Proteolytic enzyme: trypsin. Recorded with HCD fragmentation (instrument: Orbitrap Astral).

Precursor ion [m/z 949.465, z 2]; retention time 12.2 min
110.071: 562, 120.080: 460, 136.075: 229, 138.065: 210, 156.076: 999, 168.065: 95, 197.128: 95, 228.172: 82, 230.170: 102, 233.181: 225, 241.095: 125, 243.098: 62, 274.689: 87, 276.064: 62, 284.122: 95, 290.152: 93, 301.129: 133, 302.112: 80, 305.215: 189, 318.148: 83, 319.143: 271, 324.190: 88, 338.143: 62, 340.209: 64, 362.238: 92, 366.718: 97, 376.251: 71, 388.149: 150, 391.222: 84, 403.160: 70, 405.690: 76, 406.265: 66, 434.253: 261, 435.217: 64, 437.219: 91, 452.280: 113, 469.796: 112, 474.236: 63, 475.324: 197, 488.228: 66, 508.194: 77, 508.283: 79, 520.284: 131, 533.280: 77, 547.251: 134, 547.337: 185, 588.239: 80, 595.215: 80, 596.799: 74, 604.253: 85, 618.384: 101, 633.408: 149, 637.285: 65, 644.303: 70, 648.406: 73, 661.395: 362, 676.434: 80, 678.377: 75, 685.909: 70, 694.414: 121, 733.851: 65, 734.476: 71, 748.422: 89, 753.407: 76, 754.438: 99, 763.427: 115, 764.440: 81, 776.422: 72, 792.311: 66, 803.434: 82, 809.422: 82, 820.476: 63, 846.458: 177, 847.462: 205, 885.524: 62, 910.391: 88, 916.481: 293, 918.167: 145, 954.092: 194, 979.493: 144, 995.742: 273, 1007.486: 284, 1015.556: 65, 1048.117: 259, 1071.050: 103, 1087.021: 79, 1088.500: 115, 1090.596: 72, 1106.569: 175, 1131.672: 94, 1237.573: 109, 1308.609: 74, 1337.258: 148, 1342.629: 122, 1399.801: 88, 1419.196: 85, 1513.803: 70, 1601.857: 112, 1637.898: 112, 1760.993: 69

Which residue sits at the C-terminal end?
H, histidine.

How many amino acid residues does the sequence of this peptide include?
Peptide length = 14 residues.

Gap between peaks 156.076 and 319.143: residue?
Taking the difference yields 163.067, in agreement with tyrosine (Y), residue mass 163.063.

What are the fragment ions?
156.076 -> y1 +H; 319.143 -> y2 +Y; 362.238 -> b1 +[+304.2071]-G; 475.324 -> b2 +L; 661.395 -> b3 +W; 847.462 -> b5 +AD; 1007.486 -> b6 +C[+57.0215]; 1106.569 -> b7 +V; 301.129 -> y2-H2O; 437.219 -> y8-H2O++; 633.408 -> a3; 110.071 -> imm H; 136.075 -> imm Y; 305.215 -> whole tag

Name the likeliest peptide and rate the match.
[+304.2071]-GLWADC[+57.0215]VMATGLYH (confident, 99%)

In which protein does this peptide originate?
Claudin-11 (CLDN11, O75508), residues 51 to 64.